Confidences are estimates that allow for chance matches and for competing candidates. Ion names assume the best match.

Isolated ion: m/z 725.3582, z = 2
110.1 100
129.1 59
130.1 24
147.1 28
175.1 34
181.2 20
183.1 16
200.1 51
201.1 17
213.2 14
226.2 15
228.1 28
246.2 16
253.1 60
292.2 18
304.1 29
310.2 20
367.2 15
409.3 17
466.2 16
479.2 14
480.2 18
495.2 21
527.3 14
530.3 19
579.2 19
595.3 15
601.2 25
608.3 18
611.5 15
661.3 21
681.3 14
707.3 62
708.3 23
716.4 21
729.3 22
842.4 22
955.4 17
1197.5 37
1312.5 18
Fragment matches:
- y1+, 175.1
- y2+, 304.1
- y4+, 530.3
- y5+, 601.2
- y6+, 729.3
- y7+, 842.4
- y8+, 955.4
- y11+, 1197.5
- y12+, 1312.5
- b2+, 253.1
- b3+, 310.2
- b4+, 367.2
- b5+, 495.2
- b6+, 608.3
- b3-H2O+, 292.2
- p-H2O++, 716.4
Sequence: HN(+0.98)GGQLIQAPEER
Probability correct: 0.99
PTMs: deamidation on N2
Molecular formula: C60H96N20O22
Monoisotopic mass: 1448.7008 Da
Precursor mass error: +0.7 ppm
Backbone bonds with an ion: 11 of 12
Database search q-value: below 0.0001
Neutral mass: 1448.702 Da

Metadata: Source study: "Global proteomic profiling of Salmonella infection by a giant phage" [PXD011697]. This one is from Salmonella phage SPN3US. Protease used: trypsin. Mass spectrometer: Orbitrap Fusion Lumos. Low-resolution MS/MS; allow 0.5 m/z on fragment masses.